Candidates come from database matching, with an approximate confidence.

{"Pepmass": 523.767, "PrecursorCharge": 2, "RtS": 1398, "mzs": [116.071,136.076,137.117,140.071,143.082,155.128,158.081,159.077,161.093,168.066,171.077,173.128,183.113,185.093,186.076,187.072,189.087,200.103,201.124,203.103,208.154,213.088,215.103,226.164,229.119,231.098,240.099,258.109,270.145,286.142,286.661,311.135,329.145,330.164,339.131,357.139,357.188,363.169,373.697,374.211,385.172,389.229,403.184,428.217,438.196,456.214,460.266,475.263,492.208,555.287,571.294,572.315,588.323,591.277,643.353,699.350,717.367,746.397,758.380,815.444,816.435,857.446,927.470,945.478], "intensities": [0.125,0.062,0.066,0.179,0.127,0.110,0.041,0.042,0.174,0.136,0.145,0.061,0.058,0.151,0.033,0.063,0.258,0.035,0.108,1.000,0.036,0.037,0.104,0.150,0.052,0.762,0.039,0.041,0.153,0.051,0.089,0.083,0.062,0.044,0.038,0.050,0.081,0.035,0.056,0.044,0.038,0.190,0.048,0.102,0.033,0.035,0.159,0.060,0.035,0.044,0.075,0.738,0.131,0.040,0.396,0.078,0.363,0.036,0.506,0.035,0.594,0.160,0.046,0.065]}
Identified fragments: 155.128 y1 +K[+8.0142], 226.164 y2 +A, 389.229 y3 +Y, 460.266 y4 +A, 588.323 y5 +Q, 717.367 y6 +E, 816.435 y7 +V, 945.478 y8 +E, 231.098 b2 +TE, 330.164 b3 +V, 137.117 y1-H2O, 208.154 y2-H2O, 571.294 y5-NH3, 699.350 y6-H2O, 927.470 y8-H2O, 213.088 b2-H2O, 203.103 a2, 200.103 internal QA, 201.124 internal EV-CO, 229.119 internal EV, 240.099 internal EQ-H2O, 258.109 internal EQ, 311.135 internal EQA-H2O, 329.145 internal EQA, 363.169 internal QAY, 428.217 internal VEQA, 492.208 internal EQAY, 136.076 Imm-Y
Suggested sequence: TEVEQAYAK[+8.0142], probability 99%
Modified residues: a heavy SILAC label on K9
Chemical formula: C39[13C]6H71N9[15N]2O17
Bonds covered: 8 of 8
Taxon: Homo sapiens
Neutral mass: 1045.519 Da

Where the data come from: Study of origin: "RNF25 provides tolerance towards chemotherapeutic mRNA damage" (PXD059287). Taxonomy: Homo sapiens. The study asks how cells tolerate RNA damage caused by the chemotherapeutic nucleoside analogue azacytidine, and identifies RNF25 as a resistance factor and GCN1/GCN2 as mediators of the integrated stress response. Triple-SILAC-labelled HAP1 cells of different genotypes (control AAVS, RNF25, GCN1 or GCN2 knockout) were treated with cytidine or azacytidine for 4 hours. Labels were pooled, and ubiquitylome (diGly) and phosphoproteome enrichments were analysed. Sample details: strain: HAP1; material: cells; dose: 5 µM; time: 4 hours; extract: diGly (ubiquitin remnant) peptide enrichment. The protein sample was treated with trypsin for digestion. Measured on Q Exactive Plus (HCD).